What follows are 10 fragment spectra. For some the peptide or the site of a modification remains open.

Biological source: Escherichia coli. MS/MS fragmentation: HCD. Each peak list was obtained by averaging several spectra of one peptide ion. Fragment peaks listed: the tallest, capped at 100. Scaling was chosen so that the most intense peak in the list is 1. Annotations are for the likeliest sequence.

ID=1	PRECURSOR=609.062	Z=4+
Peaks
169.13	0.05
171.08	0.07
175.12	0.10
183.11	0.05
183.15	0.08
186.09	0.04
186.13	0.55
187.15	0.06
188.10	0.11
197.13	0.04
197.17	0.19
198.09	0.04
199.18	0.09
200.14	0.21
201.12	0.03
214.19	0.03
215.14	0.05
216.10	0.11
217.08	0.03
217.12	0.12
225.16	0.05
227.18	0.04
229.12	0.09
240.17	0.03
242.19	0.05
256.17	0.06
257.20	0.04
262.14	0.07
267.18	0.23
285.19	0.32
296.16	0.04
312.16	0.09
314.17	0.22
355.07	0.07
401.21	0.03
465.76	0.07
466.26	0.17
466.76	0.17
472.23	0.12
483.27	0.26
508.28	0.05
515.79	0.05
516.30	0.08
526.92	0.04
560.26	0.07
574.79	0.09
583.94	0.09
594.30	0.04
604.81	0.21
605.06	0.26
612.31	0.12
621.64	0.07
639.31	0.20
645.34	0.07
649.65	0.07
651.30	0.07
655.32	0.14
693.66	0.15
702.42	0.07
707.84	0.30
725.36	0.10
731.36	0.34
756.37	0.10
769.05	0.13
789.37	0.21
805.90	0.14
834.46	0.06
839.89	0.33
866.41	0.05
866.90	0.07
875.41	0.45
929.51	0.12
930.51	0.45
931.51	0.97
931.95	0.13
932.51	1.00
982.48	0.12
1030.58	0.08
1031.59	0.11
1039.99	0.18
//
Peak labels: y1 +R at 175.12; y5 at 483.27; y6 +E at 612.31; y10²⁺ at 574.79; y11²⁺ +E at 639.31; y12²⁺ +H at 707.84; y12³⁺ at 472.23; y13²⁺ +Y at 789.37; y14²⁺ +T at 839.89; y14³⁺ at 560.26; y15²⁺ +A at 875.41; y15³⁺ at 583.94; y16²⁺ +L at 931.95; y16³⁺ at 621.64; y17²⁺ +T at 982.48; y17³⁺ at 655.32; y18²⁺ +D at 1039.99; y18³⁺ at 693.66; y19³⁺ +L at 731.36; y20³⁺ +I at 769.05; b2 +KI at 242.19; y6-H2O at 594.30; y15-NH3²⁺ at 866.90; b2-NH3 at 225.16; b3-H2O²⁺ at 169.13; a2 at 214.19; precursor-NH3⁴⁺ at 604.81; int(DTLA) at 401.21; precursor-NH3⁴⁺ iso1 at 605.06
Interpretation: KILDTLATYHEQHRDEPGPGR - confident, 99%
Explained intensity: 38%
Bonds covered: 14 of 20

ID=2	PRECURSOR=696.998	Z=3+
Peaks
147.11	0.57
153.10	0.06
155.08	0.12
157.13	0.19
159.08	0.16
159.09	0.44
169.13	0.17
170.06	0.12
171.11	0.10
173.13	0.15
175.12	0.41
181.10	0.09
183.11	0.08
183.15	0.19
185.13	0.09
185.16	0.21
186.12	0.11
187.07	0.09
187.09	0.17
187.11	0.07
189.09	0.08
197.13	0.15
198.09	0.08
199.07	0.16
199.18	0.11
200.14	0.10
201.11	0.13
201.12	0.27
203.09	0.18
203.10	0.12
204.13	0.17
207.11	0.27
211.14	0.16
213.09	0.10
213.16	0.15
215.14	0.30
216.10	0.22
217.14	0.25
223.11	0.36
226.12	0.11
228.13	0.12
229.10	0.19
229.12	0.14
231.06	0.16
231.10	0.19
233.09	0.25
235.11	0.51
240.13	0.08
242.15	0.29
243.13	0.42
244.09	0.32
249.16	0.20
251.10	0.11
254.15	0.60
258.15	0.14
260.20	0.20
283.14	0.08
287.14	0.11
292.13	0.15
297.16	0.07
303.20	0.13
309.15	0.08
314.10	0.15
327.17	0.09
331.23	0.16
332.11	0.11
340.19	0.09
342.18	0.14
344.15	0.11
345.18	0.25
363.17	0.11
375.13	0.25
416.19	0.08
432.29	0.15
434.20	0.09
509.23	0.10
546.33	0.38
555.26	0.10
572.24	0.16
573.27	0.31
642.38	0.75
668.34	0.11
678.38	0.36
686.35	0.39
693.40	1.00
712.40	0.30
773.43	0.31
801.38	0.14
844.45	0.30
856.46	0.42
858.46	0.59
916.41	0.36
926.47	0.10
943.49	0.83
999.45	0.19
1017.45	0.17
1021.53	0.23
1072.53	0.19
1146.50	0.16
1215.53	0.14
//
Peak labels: y1 +K at 147.11; y2 +I at 260.20; y3 +A at 331.23; y4 +T at 432.29; y5 +N at 546.33; y6 +F at 693.40; y7 +Y at 856.46; y8 +S at 943.49; y9 +E at 1072.53; b3 +KSE at 345.18; b5 +PM at 573.27; b5²⁺ at 287.14; b6 +L at 686.35; b7 +N[Deamidated] at 801.38; b8 +D at 916.41; b9 +T at 1017.45; b9²⁺ at 509.23; b10 +E at 1146.50; y8-NH3 at 926.47; b3-H2O at 327.17; b5-H2O at 555.26; b6-H2O at 668.34; b9-H2O at 999.45; b11-H2O at 1215.53; int(N[Deamidated]DT-H2O) at 314.10; int(N[Deamidated]DT) at 332.11; int(PML) at 342.18; int(LN[Deamidated]D) at 344.15; int(FNT) at 363.17; int(FNTA) at 434.20; int(PMLN[Deamidated]D) at 572.24
Interpretation: KSEPMLN[Deamidated]DTESYFNTAIK - confident, 99%
Explained intensity: 35%
Bonds covered: 14 of 17

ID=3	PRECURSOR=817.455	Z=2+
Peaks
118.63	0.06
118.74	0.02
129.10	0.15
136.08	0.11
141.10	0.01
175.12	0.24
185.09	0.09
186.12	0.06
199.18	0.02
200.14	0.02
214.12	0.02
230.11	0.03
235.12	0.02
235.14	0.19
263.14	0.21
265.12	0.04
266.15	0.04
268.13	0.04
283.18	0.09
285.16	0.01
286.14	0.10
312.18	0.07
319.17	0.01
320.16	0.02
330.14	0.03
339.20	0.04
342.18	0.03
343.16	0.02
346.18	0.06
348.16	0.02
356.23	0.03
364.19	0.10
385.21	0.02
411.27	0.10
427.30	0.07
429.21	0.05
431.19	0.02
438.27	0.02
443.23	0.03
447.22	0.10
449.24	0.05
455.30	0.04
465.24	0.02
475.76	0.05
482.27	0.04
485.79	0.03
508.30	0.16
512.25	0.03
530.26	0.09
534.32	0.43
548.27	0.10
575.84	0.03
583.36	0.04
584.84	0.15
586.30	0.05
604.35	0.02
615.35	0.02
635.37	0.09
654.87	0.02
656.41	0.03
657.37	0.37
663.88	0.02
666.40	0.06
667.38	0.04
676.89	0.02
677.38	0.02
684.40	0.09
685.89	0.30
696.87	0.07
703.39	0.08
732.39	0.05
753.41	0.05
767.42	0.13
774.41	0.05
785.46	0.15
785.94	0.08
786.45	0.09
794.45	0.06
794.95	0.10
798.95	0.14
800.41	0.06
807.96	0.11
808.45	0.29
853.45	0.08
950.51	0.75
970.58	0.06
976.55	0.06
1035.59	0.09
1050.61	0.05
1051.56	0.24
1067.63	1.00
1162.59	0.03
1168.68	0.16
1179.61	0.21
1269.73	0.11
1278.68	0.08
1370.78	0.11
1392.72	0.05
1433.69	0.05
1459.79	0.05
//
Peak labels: y1 +R at 175.12; y2 +H at 312.18; y3 +H at 449.24; y4 +H at 586.30; y7 +PGL at 853.45; y8 +P at 950.51; y8²⁺ at 475.76; y9 +T at 1051.56; y10 +Q at 1179.61; y11 +V at 1278.68; y12 +N at 1392.72; y12²⁺ at 696.87; y13²⁺ +L at 753.41; b3 +KLN at 356.23; b4 +V at 455.30; b5 +Q at 583.36; b6 +T at 684.40; b13 at 1459.79; y10-NH3 at 1162.59; b3-NH3 at 339.20; b4-NH3 at 438.27; b6-H2O at 666.40; b6-NH3 at 667.38; a4 at 427.30; a6 at 656.41; precursor-H2O²⁺ at 808.45; int(NVQ) at 342.18; int(NVQT) at 443.23
Interpretation: KLNVQTPPGLHHHR - confident, 99%
Explained intensity: 30%
Bonds covered: 11 of 13

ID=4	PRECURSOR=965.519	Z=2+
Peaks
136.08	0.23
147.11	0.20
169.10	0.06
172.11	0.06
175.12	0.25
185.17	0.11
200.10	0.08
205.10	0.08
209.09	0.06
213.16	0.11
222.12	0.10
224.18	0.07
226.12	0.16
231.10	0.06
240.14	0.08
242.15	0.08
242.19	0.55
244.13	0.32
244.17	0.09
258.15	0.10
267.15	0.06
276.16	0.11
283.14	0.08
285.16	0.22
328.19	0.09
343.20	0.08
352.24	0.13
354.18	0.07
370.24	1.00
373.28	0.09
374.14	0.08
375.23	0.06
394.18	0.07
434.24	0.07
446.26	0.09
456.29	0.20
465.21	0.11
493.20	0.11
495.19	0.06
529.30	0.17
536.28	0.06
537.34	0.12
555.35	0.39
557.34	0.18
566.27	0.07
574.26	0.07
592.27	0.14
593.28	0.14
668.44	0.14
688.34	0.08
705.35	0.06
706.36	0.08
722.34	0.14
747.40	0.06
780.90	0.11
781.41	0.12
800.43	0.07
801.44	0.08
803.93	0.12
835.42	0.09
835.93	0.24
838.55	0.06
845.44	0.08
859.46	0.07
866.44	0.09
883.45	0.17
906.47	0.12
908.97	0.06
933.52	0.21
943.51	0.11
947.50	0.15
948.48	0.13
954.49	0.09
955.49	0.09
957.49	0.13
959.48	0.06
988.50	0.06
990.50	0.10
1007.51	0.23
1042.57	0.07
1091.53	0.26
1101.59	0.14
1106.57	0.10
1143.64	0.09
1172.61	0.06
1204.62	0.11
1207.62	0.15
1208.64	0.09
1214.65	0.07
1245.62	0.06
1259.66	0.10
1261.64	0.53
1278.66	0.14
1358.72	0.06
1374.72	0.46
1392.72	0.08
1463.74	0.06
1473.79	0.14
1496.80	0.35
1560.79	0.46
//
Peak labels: y1 +K at 147.11; y2 +E at 276.16; y3 +V at 375.23; y4 +A at 446.26; y6 +EM[Oxidation] at 722.34; y7 +I at 835.42; y8 +A at 906.47; y9 +T at 1007.51; y10 +V at 1106.57; y11 +T at 1207.62; y12 +A at 1278.66; y13 +N at 1392.72; y14 +A at 1463.74; y15 +P at 1560.79; y15²⁺ at 780.90; y17²⁺ +KQ at 908.97; b2 +LK at 242.19; b3 +Q at 370.24; y2-H2O at 258.15; y5-CH4SO at 529.30; y9-CH4SO at 943.51; y9-NH3 at 990.50; y10-CH4SO at 1042.57; y11-CH4SO at 1143.64; y12-NH3 at 1261.64; y13-H2O at 1374.72; y13-NH3²⁺ at 688.34; y15-CH4SO at 1496.80; y16-H2O²⁺ at 835.93; b2-H2O at 224.18; b3-H2O at 352.24; b17-H2O²⁺ at 883.45; precursor-CH4SO²⁺ at 933.52; int(PA) at 169.10; int(QP) at 226.12; int(PAN) at 283.14; int(PANA) at 354.18; y15²⁺ iso1 at 781.41; y11 iso1 at 1208.64
Interpretation: LKQPANATVTAIEM[Oxidation]AVEK - confident, 99%
Explained intensity: 52%
Bonds covered: 16 of 17

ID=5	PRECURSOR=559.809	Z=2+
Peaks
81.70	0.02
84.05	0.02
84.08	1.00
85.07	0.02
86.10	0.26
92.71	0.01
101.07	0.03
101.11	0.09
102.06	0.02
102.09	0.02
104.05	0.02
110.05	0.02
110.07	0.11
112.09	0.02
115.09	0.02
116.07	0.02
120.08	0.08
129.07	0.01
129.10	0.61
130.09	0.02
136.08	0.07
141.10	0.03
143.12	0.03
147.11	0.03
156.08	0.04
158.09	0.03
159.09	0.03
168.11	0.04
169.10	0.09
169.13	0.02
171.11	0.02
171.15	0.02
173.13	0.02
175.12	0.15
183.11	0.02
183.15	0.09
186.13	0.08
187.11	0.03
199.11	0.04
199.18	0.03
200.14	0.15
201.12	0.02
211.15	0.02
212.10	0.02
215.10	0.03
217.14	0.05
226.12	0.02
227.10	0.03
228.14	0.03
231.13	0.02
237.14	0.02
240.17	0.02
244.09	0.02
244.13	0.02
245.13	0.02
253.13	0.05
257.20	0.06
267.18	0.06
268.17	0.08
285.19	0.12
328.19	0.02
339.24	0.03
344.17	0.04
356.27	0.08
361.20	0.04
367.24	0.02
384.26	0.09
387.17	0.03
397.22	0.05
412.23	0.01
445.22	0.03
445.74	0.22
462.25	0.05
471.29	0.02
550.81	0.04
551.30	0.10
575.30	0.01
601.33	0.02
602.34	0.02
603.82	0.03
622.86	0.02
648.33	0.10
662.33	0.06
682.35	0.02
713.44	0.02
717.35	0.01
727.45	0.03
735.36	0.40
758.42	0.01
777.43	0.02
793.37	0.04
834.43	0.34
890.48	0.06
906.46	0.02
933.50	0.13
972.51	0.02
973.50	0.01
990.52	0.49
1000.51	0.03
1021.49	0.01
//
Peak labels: y1 +R at 175.12; y2 +W at 361.20; y3 +T at 462.25; y4 +W at 648.33; y5 +S at 735.36; y6 +V at 834.43; y7 +V at 933.50; y8 +G at 990.52; b2 +KG at 186.13; b3 +V at 285.19; b4 +V at 384.26; b5 +S at 471.29; b7 +WT at 758.42; y1-NH3 at 158.09; y2-NH3 at 344.17; y3-NH3 at 445.22; y5-H2O at 717.35; y8-H2O at 972.51; y8-NH3 at 973.50; b2-H2O at 168.11; b2-NH3 at 169.10; b3-H2O at 267.18; b3-NH3 at 268.17; b4-NH3 at 367.24; a1 at 101.11; a3 at 257.20; a4 at 356.27; precursor-H2O²⁺ at 550.81; precursor-NH3²⁺ at 551.30; imm K-NH3 at 84.08; imm R-NH3 at 112.09; imm W at 159.09
Interpretation: KGVVSWTWR - confident, 99%
Explained intensity: 55%
Bonds covered: 8 of 8

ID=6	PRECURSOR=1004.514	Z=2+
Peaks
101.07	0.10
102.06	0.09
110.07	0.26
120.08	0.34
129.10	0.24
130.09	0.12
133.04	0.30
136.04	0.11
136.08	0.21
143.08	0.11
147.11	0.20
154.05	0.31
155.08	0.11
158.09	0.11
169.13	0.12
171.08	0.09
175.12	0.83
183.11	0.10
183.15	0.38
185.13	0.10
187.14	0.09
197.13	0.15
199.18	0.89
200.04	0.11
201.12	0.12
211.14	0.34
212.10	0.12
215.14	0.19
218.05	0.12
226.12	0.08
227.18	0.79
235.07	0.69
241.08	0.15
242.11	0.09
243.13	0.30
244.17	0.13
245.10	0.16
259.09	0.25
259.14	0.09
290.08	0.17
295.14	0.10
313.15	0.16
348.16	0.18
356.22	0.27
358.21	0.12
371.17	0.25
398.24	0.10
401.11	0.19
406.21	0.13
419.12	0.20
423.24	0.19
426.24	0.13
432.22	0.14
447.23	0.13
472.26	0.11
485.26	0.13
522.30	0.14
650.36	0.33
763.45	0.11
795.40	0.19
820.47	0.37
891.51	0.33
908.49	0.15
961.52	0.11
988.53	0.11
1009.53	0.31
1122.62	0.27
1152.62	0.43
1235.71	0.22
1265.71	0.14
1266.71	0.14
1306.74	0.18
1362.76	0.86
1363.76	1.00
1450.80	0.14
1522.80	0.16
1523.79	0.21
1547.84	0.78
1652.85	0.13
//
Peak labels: y1 +R at 175.12; y3 +FT at 423.24; y4 +V at 522.30; y6 +GA at 650.36; y7 +I at 763.45; y8 +G at 820.47; y9 +A at 891.51; b2 +LL at 227.18; b3 +E at 356.22; b4 +E at 485.26; y1-NH3 at 158.09; y2-NH3 at 259.14; y3-NH3 at 406.21; y10-H2O at 988.53; a2 at 199.18; int(PLF) at 358.21; int(C[Carbamidomethyl]PL) at 371.17; int(EEC[Carbamidomethyl]-H2O) at 401.11; int(EEC[Carbamidomethyl]) at 419.12; int(LFN[Deamidated]A) at 447.23; imm E at 102.06; imm F at 120.08; imm C(cam) at 133.04
Interpretation: LLEEC[Carbamidomethyl]PLFN[Deamidated]AGIGAVFTR - confident, 99%
Explained intensity: 35%
Bonds covered: 10 of 17

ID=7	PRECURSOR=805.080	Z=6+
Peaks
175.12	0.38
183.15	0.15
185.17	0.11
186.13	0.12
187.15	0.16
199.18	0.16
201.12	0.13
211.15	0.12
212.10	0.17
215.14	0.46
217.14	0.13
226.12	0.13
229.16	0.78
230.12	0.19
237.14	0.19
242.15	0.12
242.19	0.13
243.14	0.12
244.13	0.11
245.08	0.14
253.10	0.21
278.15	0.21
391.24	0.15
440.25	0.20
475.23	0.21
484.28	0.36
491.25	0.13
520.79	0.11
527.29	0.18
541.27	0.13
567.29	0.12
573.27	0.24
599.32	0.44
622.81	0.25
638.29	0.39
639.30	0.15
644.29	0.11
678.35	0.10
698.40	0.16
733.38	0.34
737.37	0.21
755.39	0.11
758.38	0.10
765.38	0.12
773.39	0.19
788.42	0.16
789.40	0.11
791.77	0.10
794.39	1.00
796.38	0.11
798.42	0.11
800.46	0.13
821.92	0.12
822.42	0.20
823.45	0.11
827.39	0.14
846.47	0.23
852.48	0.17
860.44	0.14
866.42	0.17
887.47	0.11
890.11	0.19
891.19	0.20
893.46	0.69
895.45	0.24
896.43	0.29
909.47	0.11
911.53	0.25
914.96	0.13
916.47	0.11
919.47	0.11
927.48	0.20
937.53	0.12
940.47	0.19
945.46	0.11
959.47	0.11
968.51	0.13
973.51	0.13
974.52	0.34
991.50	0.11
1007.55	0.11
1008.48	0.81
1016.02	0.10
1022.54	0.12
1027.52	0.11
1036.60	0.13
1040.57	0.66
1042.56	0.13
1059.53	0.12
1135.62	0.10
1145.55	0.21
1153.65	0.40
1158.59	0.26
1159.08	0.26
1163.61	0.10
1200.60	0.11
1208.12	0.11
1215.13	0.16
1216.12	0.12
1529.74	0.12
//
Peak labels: y1 +R at 175.12; y4 +GQD at 475.23; y5 +Y at 638.29; y6 +V at 737.37; y7 +G at 794.39; y8 +V at 893.46; y9 +D at 1008.48; y10 +H at 1145.55; y10²⁺ at 573.27; y11²⁺ +V at 622.81; y14 +GLD at 1529.74; y14²⁺ at 765.38; y15²⁺ +L at 821.92; y16²⁺ +W at 914.96; b9 at 911.53; b10 +E at 1040.57; b10²⁺ at 520.79; b11 +L at 1153.65; b24³⁺ at 887.47; b10-H2O at 1022.54; y15²⁺ iso1 at 822.42
Interpretation: LGILKGDVDELIAQNAHRPFFMHGLSHWLGLDVHDVGVYGQDR - probable, 90%
Explained intensity: 34%
Bonds covered: 16 of 42

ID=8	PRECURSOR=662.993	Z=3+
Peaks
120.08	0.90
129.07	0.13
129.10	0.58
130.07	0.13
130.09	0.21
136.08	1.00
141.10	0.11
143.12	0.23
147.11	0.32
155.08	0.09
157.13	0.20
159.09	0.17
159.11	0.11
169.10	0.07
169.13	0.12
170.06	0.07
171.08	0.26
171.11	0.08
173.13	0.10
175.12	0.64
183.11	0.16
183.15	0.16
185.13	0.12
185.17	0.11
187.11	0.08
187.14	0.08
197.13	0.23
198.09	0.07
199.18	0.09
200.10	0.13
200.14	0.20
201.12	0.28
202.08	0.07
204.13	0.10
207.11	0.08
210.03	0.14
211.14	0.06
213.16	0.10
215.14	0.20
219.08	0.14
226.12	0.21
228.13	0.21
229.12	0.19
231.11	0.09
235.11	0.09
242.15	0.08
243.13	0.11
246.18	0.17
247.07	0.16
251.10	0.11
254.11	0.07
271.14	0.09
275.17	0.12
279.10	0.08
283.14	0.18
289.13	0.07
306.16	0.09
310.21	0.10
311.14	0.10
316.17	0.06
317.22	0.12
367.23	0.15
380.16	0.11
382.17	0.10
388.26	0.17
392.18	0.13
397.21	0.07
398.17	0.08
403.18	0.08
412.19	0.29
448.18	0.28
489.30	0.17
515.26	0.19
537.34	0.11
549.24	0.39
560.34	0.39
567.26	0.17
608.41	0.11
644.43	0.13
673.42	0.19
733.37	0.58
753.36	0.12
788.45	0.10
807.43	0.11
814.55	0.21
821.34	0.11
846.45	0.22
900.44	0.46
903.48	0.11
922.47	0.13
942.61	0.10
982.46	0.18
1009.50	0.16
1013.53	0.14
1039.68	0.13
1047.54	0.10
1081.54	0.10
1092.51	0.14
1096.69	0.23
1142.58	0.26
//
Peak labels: y1 +K at 147.11; y2 +V at 246.18; y3 +A at 317.22; y3²⁺ at 159.11; y4 +A at 388.26; y5 +T at 489.30; y6 +A at 560.34; y7 +I at 673.42; y8 +D at 788.45; y9 +N[Deamidated] at 903.48; y11 +GS at 1047.54; b2 +LD at 229.12; b3 +Y at 392.18; y1-H2O at 129.10; y1-NH3 at 130.09; y11-H2O²⁺ at 515.26; a2 at 201.12; int(AAV) at 242.15; int(YFS-H2O) at 380.16; int(YFS) at 398.17; imm F at 120.08; imm Y at 136.08
Interpretation: LDYFSVQSGSN[Deamidated]DIATAAVK - confident, 99%
Explained intensity: 32%
Bonds covered: 12 of 18

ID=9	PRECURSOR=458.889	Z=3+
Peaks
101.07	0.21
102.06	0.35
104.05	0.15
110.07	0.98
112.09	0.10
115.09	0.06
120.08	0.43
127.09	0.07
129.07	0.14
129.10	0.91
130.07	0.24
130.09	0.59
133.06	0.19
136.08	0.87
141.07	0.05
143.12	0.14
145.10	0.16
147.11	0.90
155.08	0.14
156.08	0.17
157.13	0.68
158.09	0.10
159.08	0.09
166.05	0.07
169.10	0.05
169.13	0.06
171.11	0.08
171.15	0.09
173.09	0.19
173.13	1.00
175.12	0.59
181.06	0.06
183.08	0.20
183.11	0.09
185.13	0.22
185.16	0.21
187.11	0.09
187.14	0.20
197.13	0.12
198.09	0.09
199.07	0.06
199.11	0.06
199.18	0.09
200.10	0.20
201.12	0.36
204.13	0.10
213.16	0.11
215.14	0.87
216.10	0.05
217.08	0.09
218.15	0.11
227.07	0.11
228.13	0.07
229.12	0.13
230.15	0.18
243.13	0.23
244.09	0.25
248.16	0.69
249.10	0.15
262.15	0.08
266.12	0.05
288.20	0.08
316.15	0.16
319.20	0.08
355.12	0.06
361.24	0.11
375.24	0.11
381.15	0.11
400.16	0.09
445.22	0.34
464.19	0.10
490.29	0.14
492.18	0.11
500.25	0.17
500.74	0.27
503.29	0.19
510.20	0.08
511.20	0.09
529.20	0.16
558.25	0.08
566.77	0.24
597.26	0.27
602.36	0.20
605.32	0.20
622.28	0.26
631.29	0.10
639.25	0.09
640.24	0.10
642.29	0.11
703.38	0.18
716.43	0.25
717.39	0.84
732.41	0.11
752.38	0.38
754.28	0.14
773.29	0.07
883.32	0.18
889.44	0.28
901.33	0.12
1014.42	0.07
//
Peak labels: y1 +K at 147.11; y2 +T at 248.16; y3 +I at 361.24; y4 +E at 490.29; y5 +D at 605.32; y6 +F at 752.38; y7 +H at 889.44; y7²⁺ at 445.22; y9²⁺ +N[Deamidated]Q at 566.77; y10²⁺ +E at 631.29; b2 +LE at 243.13; b8 at 1014.42; y1-H2O at 129.10; y1-NH3 at 130.09; y2-H2O at 230.15; y8-H2O²⁺ at 500.25; y8-NH3²⁺ at 500.74; y9-NH3²⁺ at 558.25; y10-H2O²⁺ at 622.28; a2 at 215.14; int(N[Deamidated]QH) at 381.15; int(HFD) at 400.16; int(EN[Deamidated]QH) at 510.20; int(HFDE) at 529.20; imm Q at 101.07; imm E at 102.06; imm H at 110.07; imm F at 120.08
Interpretation: LEN[Deamidated]QHFDEITK - confident, 99%
Explained intensity: 43%
Bonds covered: 9 of 10

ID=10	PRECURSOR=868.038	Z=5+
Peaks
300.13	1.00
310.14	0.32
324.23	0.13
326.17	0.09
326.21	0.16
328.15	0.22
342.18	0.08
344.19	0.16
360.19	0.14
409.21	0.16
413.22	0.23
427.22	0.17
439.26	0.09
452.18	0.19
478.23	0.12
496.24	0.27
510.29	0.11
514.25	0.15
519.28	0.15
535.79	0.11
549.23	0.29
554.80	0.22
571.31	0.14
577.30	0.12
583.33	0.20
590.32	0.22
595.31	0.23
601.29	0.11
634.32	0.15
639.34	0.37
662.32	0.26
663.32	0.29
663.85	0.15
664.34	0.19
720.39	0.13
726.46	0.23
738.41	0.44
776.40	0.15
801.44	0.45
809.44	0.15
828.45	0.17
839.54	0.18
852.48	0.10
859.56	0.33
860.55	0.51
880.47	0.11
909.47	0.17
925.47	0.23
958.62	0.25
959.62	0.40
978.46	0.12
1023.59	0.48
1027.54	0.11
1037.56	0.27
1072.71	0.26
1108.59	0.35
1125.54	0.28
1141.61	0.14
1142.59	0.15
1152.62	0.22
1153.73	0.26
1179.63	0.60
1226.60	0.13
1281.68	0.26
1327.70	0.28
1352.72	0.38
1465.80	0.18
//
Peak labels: y8 at 801.44; b5 at 510.29; b6 +E at 639.34; b7 +V at 738.41; b10 +GEL at 1037.56; b11 +A at 1108.59; b12 +A at 1179.63; y12-H2O at 1141.61; b7-H2O at 720.39
Interpretation: LADPLEVGELAAFLASDESSYLTGTQNVIDGGSTLPETVSVGI - possible, 60%